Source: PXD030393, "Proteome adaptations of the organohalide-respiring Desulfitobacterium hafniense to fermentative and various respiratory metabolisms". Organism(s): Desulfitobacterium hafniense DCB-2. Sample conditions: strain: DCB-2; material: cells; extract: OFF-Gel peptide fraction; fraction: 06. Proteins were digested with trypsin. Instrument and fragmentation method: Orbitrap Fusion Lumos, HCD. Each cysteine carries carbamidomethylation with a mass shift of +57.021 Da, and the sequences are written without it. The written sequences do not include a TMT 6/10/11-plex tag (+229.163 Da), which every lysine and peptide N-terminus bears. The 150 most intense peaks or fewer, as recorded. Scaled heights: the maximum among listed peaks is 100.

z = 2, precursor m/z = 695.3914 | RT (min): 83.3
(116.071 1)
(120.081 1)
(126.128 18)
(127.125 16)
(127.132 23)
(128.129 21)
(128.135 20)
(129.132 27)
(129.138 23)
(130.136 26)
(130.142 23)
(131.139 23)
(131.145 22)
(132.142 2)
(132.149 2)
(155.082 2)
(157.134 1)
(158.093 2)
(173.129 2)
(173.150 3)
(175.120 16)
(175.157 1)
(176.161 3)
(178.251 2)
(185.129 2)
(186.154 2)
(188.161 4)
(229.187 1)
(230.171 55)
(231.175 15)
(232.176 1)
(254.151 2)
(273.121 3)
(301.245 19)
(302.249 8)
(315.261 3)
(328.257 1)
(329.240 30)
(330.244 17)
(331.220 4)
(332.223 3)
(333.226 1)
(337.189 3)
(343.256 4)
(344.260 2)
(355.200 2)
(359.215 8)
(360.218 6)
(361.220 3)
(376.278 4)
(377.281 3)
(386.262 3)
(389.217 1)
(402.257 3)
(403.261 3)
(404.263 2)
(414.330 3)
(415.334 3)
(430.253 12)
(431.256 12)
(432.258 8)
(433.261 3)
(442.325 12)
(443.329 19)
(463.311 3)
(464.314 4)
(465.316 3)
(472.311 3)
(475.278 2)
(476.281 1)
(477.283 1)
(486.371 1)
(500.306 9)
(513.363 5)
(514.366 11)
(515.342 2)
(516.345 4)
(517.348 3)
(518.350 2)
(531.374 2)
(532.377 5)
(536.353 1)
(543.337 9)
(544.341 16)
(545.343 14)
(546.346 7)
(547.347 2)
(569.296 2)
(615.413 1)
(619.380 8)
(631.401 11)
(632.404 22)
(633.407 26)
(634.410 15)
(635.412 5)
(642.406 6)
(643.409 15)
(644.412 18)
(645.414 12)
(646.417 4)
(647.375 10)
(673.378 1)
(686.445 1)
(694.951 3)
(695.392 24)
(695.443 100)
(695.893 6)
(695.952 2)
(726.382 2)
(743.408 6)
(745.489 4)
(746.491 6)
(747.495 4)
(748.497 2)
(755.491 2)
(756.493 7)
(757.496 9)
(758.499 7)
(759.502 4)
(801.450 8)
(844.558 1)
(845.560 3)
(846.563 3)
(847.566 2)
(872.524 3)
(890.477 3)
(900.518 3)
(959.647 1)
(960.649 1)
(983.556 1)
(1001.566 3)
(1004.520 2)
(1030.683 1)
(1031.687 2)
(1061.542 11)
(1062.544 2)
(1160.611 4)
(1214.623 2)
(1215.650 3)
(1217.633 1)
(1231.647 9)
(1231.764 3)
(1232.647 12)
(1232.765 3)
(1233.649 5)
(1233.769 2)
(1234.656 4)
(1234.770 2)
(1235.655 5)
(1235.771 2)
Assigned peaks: 175.120 -> y1 +R | 389.217 -> y3 +VD | 743.408 -> y7 | 890.477 -> y8 +F | 1004.520 -> y9 +N | 1061.542 -> y10 +G | 329.240 -> b1 +V | 386.262 -> b2 +G | 500.306 -> b3 +N | 647.375 -> b4 +F | 801.450 -> b6 +PG | 900.518 -> b7 +V | 1001.566 -> b8 +T | 158.093 -> y1-NH3 | 273.121 -> y2-NH3 | 726.382 -> y7-NH3 | 983.556 -> b8-H2O | 301.245 -> a1 | 472.311 -> a3 | 619.380 -> a4 | 872.524 -> a7 | 695.392 -> parent^2 | 254.151 -> internal PGV | 355.200 -> internal PGVT | 569.296 -> internal PGVTVD | 120.081 -> Imm-F | 230.171 -> cleaved tag | 126.128 -> reporter | 127.125 -> reporter | 127.132 -> reporter | 128.129 -> reporter | 128.135 -> reporter | 129.132 -> reporter | 129.138 -> reporter | 130.136 -> reporter | 130.142 -> reporter | 131.139 -> reporter | 131.145 -> reporter | 132.142 -> reporter+i | 132.149 -> reporter+i | 231.175 -> cleaved tag+i | 232.176 -> cleaved tag+2i | 302.249 -> a1+i | 695.893 -> parent^2+i | 1062.544 -> y10+i
Potential peptides:
- VGNFPGVTVDR | confident, 99%
Chemical formula: C59[13C]4H101N16[15N]O18; Calculated monoisotopic mass: 1388.7615 Da; Mass error: +4.8 ppm; Matched intensity: 45%; Backbone bonds with an ion: 8 of 10; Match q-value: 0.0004; Protein's organism: Desulfitobacterium hafniense; Order taken from the database: P5-G6, V9-D10